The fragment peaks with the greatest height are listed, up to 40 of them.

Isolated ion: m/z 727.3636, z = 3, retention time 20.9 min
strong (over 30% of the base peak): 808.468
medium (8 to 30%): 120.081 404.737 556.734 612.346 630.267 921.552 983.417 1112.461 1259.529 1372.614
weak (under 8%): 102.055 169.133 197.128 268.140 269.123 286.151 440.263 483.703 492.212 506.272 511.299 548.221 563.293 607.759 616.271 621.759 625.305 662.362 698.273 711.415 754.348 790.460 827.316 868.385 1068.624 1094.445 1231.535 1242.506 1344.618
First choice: ERPGANENDEFIPVTAHGVK
Assignment confidence: low
Other candidates: ERPGANENDEFLPVTAHGVK, low
Precursor neutral mass: 2179.069 Da
Peaks accounted for (best match): 102.055 = a1; 120.081 = imm(F); 169.133 = int(PV-CO); 197.128 = int(PV); 268.140 = b2-H2O; 269.123 = b2-NH3; 286.151 = b2; 404.737 = y8++; 440.263 = y4; 483.703 = b9-NH3++; 492.212 = b9++; 506.272 = int(PVTAH); 511.299 = y5; 548.221 = b10-NH3++; 556.734 = b10++; 563.293 = int(PVTAHG); 612.346 = y6; 621.759 = b11-NH3++; 625.305 = b6; 630.267 = b11++; 711.415 = y7; 754.348 = b7; 790.460 = y8-H2O; 808.468 = y8; 868.385 = b8; 921.552 = y9; 983.417 = b9; 1068.624 = y10; 1094.445 = b10-H2O; 1112.461 = b10; 1231.535 = a11; 1242.506 = b11-NH3; 1259.529 = b11; 1344.618 = a12; 1372.614 = b12

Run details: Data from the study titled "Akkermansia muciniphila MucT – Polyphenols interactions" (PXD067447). Biological source: Akkermansia muciniphila ATCC BAA-835. Sample details: strain: MucT (ATCC BAA-835); material: cells; medium: basal medium; treatment: vehicle control; time: 12 h. The enzyme used for digestion was trypsin. How were the spectra acquired? On Orbitrap Exploris 480, using HCD.